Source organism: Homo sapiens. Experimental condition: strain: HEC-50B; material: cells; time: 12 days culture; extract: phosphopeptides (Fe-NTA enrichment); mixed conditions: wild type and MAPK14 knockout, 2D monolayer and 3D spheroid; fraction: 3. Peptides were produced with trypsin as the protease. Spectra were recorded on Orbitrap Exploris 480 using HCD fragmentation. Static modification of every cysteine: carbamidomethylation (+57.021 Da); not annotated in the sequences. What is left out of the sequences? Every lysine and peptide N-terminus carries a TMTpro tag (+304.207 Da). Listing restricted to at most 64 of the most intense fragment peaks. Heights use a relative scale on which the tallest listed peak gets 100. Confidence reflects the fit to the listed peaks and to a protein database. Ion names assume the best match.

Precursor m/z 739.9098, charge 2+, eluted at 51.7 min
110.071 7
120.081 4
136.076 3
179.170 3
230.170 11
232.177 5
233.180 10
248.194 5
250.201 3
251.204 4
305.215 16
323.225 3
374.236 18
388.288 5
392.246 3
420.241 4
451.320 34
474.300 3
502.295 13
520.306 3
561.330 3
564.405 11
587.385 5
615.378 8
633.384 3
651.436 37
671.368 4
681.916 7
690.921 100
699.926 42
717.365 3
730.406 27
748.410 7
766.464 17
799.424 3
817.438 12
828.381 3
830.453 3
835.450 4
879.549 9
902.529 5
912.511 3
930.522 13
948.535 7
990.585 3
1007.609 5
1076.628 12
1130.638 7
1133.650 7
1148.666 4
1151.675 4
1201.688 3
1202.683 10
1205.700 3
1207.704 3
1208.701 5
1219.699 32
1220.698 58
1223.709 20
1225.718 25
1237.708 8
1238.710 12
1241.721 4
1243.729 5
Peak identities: 690.921 is p-H3PO4^2 | 651.436 is y(3) | 451.320 is y(1) | 730.406 is b(4)-H3PO4 | 766.464 is y(4) | 305.215 is intact tag | 930.522 is b(6)-H3PO4 | 502.295 is b(2)-H3PO4 | 817.438 is b(5)-H3PO4 | 564.405 is y(2) | 879.549 is y(5) | 615.378 is b(3)-H3PO4 | 1007.609 is y(6) | 828.381 is b(4) | 990.585 is y(6)-NH3
Best match: S(ph)QLDSLK (confident, 99%)
Modifications: phosphorylation on S1
Molecular formula: C49[13C]14H110N11[15N]4O22P
Monoisotopic mass: 1477.8039 Da